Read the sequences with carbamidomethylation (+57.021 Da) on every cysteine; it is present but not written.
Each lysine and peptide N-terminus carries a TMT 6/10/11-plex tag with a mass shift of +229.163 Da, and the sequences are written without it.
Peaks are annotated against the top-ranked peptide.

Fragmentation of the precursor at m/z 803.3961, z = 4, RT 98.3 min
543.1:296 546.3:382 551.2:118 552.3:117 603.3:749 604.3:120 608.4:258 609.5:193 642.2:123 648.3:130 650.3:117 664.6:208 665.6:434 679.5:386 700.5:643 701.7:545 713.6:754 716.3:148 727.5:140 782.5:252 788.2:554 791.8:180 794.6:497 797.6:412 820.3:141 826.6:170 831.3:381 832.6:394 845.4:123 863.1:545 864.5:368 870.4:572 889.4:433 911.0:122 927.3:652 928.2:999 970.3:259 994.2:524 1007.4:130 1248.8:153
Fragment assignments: {"546.3": "y(6)", "603.3": "y(7) +G", "716.3": "y(8) +L", "831.3": "y(9) +D", "679.5": "y(15)²⁺", "845.4": "y(18)²⁺ +AME", "648.3": "y(20)³⁺ +RP", "713.6": "b(12)²⁺", "797.6": "b(14)²⁺ +PA", "863.1": "b(15)²⁺ +M", "927.3": "b(16)²⁺ +E", "604.3": "y(7) M+1"}
Putative peptide: LQAALDNEAGGRPAMEPGN(+0.98)GSLDLGGDAAGR (more likely than not, 75%)

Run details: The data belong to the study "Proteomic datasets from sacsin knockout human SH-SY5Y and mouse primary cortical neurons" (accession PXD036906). Source organism: Mus musculus. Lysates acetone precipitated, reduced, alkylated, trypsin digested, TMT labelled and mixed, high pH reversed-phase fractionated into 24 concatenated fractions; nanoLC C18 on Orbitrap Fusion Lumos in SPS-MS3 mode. Proteolytic enzyme: trypsin. Frag. method: CID. Fragment m/z values are accurate only to about 0.5.